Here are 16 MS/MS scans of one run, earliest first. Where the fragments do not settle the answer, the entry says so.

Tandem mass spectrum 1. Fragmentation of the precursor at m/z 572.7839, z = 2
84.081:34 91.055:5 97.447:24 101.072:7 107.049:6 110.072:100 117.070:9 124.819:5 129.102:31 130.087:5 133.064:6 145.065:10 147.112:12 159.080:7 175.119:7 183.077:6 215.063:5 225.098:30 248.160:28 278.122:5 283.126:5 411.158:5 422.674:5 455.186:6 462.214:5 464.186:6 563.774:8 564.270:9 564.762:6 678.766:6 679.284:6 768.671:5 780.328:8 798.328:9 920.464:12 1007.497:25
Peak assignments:
- K-NH3 immonium, 84.08
- H immonium, 110.07
- y(1)-H2O, 129.10
- y(1)-NH3, 130.09
- y(1), 147.11
- b(2), 225.10
- y(2), 248.16
- b(4), 411.16
- b(5)-H2O, 464.19
- parent-H2O(2+), 563.77
- parent-NH3(2+), 564.27
- b(7)-H2O, 679.28
- b(8)-H2O, 780.33
- b(8), 798.33
- y(9), 920.46
- y(10), 1007.50
Leading candidate: HSGEATNTVTK
Match confidence: probable

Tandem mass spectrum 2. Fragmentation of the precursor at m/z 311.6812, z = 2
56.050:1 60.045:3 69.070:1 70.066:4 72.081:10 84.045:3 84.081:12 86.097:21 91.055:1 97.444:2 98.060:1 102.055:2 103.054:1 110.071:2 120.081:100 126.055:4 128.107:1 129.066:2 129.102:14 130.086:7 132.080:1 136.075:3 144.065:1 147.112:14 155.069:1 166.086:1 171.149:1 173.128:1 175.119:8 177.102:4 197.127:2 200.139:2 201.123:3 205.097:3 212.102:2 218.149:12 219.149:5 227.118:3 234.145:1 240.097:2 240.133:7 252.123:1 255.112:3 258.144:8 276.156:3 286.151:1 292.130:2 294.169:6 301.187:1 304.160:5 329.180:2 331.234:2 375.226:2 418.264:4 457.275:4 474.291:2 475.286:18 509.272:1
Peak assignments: none
Leading candidate: no reliable match

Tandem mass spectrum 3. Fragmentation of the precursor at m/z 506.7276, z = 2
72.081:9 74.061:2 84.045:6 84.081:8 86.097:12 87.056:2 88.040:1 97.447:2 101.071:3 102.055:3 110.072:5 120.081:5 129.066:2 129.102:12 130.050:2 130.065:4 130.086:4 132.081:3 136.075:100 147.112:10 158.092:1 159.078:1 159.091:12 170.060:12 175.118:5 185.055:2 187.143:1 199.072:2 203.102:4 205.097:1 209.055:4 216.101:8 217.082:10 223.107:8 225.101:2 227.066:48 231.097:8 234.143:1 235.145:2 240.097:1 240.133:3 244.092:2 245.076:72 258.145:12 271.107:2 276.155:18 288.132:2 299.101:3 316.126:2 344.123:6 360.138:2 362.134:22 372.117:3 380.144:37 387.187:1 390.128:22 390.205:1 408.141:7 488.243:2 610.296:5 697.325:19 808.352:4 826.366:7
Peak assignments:
- V immonium, 72.08
- T immonium, 74.06
- E-H2O immonium, 84.05
- K-NH3 immonium, 84.08
- D immonium, 88.04
- a(1), 102.06
- y(1)-H2O, 129.10
- y(1)-NH3, 130.09
- Y immonium, 136.08
- y(1), 147.11
- a(2), 217.08
- b(2)-H2O, 227.07
- b(2), 245.08
- y(2)-H2O, 258.15
- y(2), 276.16
- a(3), 380.14
- y(3)-H2O, 387.19
- b(3)-H2O, 390.13
- b(3), 408.14
Leading candidate: EDYTVEEK
Match confidence: uncertain

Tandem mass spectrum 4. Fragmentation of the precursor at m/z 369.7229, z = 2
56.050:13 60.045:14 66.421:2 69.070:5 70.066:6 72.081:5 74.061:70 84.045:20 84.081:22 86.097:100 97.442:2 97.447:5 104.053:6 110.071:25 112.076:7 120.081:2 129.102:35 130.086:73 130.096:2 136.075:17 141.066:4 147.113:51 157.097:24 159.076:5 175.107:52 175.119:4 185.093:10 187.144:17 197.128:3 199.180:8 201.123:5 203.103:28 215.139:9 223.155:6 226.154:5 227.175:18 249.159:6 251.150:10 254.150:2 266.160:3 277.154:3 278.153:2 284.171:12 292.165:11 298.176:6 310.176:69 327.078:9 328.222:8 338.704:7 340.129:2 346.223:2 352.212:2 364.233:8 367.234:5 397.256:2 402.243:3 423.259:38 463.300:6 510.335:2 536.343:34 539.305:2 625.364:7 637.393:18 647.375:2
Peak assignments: none
Leading candidate: no reliable match

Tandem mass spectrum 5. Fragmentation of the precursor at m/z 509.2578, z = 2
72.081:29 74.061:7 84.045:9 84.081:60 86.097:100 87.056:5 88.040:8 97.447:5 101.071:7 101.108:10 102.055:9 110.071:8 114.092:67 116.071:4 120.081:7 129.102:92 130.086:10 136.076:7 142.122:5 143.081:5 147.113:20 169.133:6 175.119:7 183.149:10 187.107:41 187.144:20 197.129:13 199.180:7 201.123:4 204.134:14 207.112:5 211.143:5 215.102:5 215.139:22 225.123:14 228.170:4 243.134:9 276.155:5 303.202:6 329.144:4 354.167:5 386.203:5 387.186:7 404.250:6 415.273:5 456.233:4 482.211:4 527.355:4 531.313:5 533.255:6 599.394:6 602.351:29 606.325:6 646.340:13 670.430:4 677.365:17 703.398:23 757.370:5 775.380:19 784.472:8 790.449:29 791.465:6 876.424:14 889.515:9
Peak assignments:
- E-H2O immonium, 84.05
- K-NH3 immonium, 84.08
- L/I immonium, 86.10
- Q immonium, 101.07
- K immonium, 101.11
- E immonium, 102.06
- y(1)-H2O, 129.10
- y(1)-NH3, 130.09
- y(1), 147.11
- a(2), 215.14
- b(2)-H2O, 225.12
- b(2), 243.13
- y(2), 276.16
- b(3)-H2O, 354.17
- y(3)-H2O, 386.20
- y(3)-NH3, 387.19
- y(4), 533.26
- y(5), 646.34
- y(6)-H2O, 757.37
- y(6), 775.38
Leading candidate: LEELEQEK
Match confidence: probable

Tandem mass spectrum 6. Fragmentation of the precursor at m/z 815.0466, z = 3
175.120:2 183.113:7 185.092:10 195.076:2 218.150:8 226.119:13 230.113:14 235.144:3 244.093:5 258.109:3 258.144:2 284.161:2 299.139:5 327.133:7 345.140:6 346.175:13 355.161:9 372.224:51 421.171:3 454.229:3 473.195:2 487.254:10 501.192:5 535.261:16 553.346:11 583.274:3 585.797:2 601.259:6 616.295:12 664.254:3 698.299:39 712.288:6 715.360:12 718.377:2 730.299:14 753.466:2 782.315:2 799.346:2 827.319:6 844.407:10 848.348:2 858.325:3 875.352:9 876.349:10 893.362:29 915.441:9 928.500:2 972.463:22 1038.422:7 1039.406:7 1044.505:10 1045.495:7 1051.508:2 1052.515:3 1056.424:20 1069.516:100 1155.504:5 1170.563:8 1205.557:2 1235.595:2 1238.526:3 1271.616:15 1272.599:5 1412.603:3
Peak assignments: none
Leading candidate: unidentified

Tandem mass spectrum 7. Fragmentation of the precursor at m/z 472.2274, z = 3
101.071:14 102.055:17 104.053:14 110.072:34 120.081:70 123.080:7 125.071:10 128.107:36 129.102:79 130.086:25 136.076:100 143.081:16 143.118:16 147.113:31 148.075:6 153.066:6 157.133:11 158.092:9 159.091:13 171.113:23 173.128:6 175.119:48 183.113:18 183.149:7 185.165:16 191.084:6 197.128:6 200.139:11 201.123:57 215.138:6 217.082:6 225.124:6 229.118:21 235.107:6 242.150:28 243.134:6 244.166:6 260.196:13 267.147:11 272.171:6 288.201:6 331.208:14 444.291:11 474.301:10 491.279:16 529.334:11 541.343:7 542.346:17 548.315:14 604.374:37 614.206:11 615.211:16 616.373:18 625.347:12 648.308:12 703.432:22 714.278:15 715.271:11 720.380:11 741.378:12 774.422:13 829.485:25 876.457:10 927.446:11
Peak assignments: none
Leading candidate: no confident match

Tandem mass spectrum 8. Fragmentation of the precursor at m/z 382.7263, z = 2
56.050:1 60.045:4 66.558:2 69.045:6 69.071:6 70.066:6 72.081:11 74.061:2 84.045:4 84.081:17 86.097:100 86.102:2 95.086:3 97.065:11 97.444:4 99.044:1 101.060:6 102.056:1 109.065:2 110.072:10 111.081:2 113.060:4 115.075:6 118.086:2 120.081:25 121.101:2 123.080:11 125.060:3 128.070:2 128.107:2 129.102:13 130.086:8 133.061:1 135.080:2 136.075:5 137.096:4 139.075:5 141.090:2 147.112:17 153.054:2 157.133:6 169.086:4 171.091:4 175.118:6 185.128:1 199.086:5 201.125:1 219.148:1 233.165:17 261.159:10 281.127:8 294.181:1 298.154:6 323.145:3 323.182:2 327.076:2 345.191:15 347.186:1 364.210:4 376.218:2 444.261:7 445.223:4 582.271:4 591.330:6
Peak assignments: none
Leading candidate: no peptide assigned

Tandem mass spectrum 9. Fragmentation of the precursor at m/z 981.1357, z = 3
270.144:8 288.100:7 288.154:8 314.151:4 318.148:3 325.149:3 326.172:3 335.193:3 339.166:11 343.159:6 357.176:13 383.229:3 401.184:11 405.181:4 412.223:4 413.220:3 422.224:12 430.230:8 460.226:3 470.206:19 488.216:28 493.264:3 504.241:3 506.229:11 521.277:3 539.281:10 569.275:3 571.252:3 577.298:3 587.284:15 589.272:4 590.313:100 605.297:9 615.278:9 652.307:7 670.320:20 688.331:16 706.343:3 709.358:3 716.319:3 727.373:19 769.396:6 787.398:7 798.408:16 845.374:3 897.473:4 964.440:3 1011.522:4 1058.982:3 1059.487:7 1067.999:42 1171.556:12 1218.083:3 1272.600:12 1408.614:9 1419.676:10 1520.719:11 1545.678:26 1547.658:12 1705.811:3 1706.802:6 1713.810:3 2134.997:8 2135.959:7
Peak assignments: none
Leading candidate: no reliable match

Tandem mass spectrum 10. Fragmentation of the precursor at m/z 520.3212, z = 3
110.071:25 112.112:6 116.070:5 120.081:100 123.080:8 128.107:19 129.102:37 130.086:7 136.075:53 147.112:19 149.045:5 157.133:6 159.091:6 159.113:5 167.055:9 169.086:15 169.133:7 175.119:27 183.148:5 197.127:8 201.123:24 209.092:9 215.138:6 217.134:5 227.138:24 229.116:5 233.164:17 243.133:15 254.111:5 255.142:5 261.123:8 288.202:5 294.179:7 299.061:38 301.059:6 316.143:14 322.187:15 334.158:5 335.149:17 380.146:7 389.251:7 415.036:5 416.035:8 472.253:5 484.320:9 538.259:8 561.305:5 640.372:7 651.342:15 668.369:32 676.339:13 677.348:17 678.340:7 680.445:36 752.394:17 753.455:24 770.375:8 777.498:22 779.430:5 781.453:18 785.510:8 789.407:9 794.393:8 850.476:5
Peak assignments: none
Leading candidate: none found

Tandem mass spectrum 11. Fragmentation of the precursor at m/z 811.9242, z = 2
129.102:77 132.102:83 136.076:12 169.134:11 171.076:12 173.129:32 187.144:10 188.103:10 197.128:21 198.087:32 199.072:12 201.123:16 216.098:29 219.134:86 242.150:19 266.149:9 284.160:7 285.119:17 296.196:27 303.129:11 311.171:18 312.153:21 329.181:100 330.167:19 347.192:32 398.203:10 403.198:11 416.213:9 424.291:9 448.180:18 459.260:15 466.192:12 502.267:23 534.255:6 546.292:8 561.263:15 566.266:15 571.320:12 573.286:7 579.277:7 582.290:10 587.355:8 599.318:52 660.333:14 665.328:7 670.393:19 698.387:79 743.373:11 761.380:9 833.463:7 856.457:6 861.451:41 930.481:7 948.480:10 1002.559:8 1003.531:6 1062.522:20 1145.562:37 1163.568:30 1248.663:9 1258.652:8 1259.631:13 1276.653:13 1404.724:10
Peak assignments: none
Leading candidate: no reliable match

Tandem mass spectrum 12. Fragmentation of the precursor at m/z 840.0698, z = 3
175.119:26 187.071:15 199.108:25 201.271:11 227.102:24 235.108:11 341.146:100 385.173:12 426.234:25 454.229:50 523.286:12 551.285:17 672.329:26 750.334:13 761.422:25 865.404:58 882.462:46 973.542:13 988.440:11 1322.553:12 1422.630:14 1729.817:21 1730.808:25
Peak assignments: none
Leading candidate: no peptide assigned

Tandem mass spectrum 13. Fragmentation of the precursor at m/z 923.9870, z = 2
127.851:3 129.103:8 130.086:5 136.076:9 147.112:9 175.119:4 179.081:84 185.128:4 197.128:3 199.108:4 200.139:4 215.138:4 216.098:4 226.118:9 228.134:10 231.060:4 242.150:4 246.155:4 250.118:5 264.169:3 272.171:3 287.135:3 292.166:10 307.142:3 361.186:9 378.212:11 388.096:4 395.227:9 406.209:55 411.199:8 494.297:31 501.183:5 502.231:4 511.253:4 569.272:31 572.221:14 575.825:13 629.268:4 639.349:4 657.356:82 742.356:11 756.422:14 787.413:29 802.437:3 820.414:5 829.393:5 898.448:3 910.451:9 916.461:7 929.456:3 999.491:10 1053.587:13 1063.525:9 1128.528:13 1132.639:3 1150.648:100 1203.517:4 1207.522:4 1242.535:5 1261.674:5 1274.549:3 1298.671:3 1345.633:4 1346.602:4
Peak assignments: none
Leading candidate: unknown

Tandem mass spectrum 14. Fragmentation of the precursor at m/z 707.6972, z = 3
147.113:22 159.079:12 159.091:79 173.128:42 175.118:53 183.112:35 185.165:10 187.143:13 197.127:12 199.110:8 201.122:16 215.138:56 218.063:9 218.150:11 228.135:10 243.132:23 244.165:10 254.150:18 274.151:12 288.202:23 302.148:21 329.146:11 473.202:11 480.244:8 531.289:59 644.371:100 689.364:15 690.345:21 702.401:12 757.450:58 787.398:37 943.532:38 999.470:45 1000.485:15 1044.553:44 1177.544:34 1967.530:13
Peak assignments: none
Leading candidate: unidentified

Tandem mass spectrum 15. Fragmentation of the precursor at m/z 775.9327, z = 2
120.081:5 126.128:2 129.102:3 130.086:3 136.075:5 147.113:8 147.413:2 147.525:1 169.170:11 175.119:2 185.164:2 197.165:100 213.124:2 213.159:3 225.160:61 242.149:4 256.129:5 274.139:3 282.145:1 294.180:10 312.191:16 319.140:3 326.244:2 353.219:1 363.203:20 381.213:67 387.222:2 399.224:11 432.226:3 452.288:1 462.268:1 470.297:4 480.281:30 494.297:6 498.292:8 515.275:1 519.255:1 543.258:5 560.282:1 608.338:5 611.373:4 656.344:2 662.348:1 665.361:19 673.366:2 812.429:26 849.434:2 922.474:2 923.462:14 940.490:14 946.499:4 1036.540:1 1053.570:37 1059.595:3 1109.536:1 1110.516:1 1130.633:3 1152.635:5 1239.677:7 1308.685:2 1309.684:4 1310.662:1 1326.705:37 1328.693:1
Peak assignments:
- Y immonium, 136.08
- y(1), 175.12
- a(2), 185.16
- b(2), 213.16
- b(4)-H2O, 381.21
- b(4), 399.22
- a(5), 470.30
- b(5)-H2O, 480.28
- b(5), 498.29
- b(11)-NH3(2+), 608.34
- b(6), 611.37
- y(8)-H2O, 922.47
- y(8)-NH3, 923.46
- y(8), 940.49
- y(9)-NH3, 1036.54
- y(9), 1053.57
- y(10), 1152.64
Leading candidate: IVDAVIKYKDSSGR
Match confidence: uncertain

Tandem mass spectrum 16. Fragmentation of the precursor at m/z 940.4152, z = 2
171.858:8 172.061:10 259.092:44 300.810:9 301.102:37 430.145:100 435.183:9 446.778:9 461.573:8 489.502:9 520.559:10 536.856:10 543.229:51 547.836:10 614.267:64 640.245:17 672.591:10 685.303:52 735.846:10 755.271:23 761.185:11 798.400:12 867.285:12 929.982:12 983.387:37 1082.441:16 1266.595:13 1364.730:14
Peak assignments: none
Leading candidate: unknown

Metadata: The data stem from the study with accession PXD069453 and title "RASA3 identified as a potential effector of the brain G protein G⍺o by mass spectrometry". Source species: Mus musculus. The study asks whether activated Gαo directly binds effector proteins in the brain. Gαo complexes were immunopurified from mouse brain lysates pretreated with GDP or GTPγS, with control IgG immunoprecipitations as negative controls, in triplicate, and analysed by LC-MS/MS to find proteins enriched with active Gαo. Digest: trypsin. Run on Q Exactive Plus, fragmented with HCD.